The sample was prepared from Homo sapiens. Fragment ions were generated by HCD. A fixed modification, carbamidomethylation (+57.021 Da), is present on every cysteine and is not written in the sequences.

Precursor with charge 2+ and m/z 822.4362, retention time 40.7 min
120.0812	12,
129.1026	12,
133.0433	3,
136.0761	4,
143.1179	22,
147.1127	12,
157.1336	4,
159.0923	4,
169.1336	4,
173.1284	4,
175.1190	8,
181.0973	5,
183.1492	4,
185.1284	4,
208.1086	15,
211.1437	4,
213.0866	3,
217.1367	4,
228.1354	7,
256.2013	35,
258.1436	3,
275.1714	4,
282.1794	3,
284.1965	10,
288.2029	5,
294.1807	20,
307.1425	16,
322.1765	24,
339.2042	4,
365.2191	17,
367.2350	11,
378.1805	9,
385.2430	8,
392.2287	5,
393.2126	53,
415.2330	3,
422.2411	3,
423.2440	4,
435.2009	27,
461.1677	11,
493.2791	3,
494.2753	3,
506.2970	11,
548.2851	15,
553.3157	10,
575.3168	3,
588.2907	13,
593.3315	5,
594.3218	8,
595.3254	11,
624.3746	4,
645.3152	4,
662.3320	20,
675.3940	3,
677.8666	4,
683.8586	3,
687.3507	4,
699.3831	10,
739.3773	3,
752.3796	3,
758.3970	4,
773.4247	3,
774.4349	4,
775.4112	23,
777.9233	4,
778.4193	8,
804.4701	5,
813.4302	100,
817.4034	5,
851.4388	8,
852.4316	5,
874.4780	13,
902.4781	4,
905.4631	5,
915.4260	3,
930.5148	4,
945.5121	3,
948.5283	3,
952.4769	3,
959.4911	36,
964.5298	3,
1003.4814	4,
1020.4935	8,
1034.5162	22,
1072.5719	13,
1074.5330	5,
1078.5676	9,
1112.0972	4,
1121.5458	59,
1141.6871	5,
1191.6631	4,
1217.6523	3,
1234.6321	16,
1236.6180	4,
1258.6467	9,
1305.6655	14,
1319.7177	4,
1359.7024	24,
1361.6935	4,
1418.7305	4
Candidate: QPIALSCVLNIGACK
Posterior probability: 0.99
PTMs: only the fixed ones
Formula: C70H122N20O21S2
Calculated mass: 1642.8535 Da
Explained intensity: 55%
Cleavages seen: 14 of 14
Annotated peaks:
129.10 → y1-H2O
133.04 → immonium C(cam)
147.11 → y1
157.13 → int. IA-CO
183.15 → int. PI-CO
185.13 → int. IA
208.11 → b2-H2O
211.14 → int. PI
228.14 → int. LN
282.18 → int. PIA
307.14 → y2
322.18 → b3-NH3
339.20 → b3
378.18 → y3
385.24 → int. IALS
392.23 → b4-H2O
393.21 → b4-NH3
435.20 → y4
506.30 → b5-NH3
548.29 → y5
593.33 → b6-NH3
662.33 → y6
752.38 → b7-H2O
758.40 → y14 2+
775.41 → y7
813.43 → p-H2O 2+
851.44 → b8-H2O
852.43 → b8-NH3
874.48 → y8
964.53 → b9-H2O
1034.52 → y9
1078.57 → b10-H2O
1121.55 → y10
1191.66 → b11-H2O
1234.63 → y11
1305.67 → y12
1319.72 → b13-H2O
1418.73 → y13